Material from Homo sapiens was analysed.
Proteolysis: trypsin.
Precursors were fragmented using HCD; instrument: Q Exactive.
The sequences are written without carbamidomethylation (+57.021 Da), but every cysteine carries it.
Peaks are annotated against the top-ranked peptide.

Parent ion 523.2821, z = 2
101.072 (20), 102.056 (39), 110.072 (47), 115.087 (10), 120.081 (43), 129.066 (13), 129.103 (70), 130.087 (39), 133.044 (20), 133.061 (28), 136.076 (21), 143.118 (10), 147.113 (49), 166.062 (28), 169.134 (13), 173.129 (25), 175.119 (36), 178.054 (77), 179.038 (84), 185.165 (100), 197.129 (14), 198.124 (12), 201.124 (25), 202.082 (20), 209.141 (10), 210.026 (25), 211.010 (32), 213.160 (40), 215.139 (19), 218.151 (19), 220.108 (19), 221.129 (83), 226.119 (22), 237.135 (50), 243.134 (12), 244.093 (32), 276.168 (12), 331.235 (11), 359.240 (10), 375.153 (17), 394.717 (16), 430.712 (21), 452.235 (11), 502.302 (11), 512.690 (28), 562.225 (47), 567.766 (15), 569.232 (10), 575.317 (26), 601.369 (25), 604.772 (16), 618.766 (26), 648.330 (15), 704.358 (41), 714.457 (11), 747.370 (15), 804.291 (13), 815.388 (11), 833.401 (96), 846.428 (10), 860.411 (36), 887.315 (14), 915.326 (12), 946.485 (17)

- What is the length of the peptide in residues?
  A total of 9 residues.

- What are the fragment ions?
  175.119 = y1+ +R | 359.240 = y3+ +LA | 575.317 = y5+ +SE | 704.358 = y6+ +E | 833.401 = y7+ +E | 946.485 = y8+ +L | 213.160 = b2+ +VL | 815.388 = y7-H2O+ | 185.165 = a2+ | 102.056 = imm. E

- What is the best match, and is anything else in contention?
  1. VLEESELAR 0.99

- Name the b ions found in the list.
  b2.

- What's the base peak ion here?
  m/z 185.165 is a2+: the first 2 residues (VL), charge 1+, minus CO.

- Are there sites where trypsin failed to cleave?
  None present.

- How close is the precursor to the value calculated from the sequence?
  Since the calculated m/z is 523.2798, the error works out to +4.3 ppm.